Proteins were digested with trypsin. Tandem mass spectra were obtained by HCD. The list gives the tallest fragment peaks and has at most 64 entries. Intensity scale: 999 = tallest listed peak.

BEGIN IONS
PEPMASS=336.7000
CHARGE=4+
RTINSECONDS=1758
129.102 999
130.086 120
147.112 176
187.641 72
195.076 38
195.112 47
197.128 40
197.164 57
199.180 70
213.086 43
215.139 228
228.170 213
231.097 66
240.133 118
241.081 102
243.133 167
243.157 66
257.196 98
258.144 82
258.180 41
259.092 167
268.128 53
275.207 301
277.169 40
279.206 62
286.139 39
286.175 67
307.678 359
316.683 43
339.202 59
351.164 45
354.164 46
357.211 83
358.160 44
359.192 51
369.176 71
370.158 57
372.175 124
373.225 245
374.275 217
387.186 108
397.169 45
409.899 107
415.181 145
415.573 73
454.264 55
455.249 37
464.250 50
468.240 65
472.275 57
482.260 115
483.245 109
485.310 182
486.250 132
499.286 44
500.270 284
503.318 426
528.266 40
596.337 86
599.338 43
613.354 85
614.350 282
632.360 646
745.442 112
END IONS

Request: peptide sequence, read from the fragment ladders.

The precursor at m/z 336.7000, charge 4+, has a neutral mass of 1342.771 Da.

y series, read from the C-terminus, beginning at water plus a proton (19.018):
y1 147.112: +128.094 = K
y2 275.207: +128.095 = K
y3 374.275: +99.068 = V
y4 503.318: +129.043 = E
y5 632.360: +129.042 = E
y6 745.442: +113.082 = L/I
From: last y ion; to: whole peptide (MH+); difference: 598.34 = a gap of unknown composition

b ions, from the N-terminus, starting at a proton (1.007):
b2 228.170: +227.163 = a gap that fits K + V (order open)
b3 357.211: +129.041 = tentatively E
b4 486.250: +129.039 = E
b5 599.338: +113.088 = L/I

These singly charged ions give only part of the sequence: (227.163 Da)(129.041 Da)ELLEEVKK. L = Leu or Ile.

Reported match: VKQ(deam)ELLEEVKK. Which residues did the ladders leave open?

The gap of 227.163 is VK, calculated 227.163.
The gap of 129.041 is Q(deam), calculated 129.043.
Peptide mass: 1342.771 Da (calculated).

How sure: 0.99
Ions assigned: y(1) 147.11, y(2) 275.21, y(3) 374.28, y(3)²⁺ 187.64, y(4) 503.32, y(5) 632.36, y(5)²⁺ 316.68, y(6) 745.44, y(6)²⁺ 373.23, y(10)³⁺ 415.57, b(2) 228.17, b(3) 357.21, b(4) 486.25, b(5) 599.34, y(1)-H2O 129.10, y(1)-NH3 130.09, y(2)-H2O 257.20, y(2)-NH3 258.18, y(4)-H2O 485.31, y(4)-H2O²⁺ 243.16, y(5)-H2O 614.35, y(5)-H2O²⁺ 307.68, b(3)-H2O 339.20, b(4)-H2O 468.24, int EL-CO 215.14, int Q(deam)E-CO 231.10, int Q(deam)E-H2O 241.08, int EL 243.13, int KQ(deam) 258.14, int Q(deam)E 259.09, int Q(deam)EL-H2O 354.16, int EEV 358.16, int KQ(deam)E-H2O 369.18, int Q(deam)EL 372.18, int KQ(deam)E 387.19, int KQ(deam)EL 500.27